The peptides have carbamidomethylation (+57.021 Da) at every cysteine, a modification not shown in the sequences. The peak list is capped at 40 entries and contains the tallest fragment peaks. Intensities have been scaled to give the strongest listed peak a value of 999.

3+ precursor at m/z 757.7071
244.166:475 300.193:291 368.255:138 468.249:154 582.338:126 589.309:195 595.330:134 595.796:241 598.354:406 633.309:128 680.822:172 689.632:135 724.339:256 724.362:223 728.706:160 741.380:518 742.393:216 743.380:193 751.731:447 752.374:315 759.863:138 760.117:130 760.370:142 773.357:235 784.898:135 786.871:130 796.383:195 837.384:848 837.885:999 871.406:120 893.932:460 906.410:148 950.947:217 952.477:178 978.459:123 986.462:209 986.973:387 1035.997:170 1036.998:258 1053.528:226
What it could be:
1) SLVANLGAANCFTIDHLDDPK | 99%
Modifications: only the fixed ones; Elemental formula: C98H155N27O33S; Intensity explained: 51%; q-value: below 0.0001; Measured neutral mass: 2270.099 Da; Order not shown by the fragments: S1-L2, G7-A8, A9-N10, C11-F12, I14-D15, H16-D19, P20-K21
Peak identities: 837.885 (y15++ isotope), 837.384 (y15++), 244.166 (y2), 893.932 (y16++), 598.354 (b6), 300.193 (b3), 773.357 (y13++), 1053.528 (y9), 724.362 (y6), 950.947 (y17++), 986.462 (y18++), 952.477 (y8), 680.822 (y11++), 1035.997 (y19++), 468.249 (b5-NH3)

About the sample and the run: In terms of species, the sample is from Adineta vaga. The sample: material: whole animal soluble protein extract. Enzymatic digestion was performed using trypsin. Spectra from timsTOF Pro.